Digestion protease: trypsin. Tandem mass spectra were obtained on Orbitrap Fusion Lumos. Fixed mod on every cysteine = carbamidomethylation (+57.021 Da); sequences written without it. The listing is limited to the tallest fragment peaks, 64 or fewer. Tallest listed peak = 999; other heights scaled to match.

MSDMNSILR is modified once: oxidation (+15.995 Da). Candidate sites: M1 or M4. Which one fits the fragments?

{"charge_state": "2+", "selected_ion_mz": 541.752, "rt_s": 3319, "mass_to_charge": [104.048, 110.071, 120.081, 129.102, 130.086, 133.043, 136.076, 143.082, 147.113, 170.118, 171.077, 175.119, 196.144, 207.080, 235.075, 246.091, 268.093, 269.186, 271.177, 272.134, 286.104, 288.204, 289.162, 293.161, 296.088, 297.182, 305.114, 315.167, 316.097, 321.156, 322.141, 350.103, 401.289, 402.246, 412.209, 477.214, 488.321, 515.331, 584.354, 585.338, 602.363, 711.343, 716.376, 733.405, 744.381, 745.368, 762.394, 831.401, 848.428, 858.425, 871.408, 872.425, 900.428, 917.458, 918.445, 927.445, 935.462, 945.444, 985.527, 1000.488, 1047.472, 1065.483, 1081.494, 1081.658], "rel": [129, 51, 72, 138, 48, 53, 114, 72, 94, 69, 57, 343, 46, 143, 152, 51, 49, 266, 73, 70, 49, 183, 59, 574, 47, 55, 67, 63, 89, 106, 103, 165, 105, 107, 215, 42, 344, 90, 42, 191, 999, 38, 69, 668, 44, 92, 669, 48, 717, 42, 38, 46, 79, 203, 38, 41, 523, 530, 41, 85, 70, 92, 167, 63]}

Agreement with y6 at 733.405, y7 at 848.428 and y8 at 935.462 is found for M1 but not for M4. So it is M1: M[Oxidation]SDMNSILR.

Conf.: 0.99
Peaks accounted for:
m/z 602.363: y5
m/z 848.428: y7
m/z 733.405: y6
m/z 935.462: y8
m/z 488.321: y4
m/z 175.119: y1
m/z 917.458: y8-H2O
m/z 585.338: y5-NH3
m/z 288.204: y2
m/z 350.103: b3
m/z 235.075: b2
m/z 207.080: a2
m/z 401.289: y3
m/z 271.177: y2-NH3
m/z 716.376: y6-NH3
m/z 315.167: internal-NSI
m/z 171.077: b2-CH4SO
m/z 246.091: internal-MN
m/z 286.104: b3-CH4SO
m/z 831.401: y7-NH3
m/z 584.354: y5-H2O
m/z 918.445: y8-NH3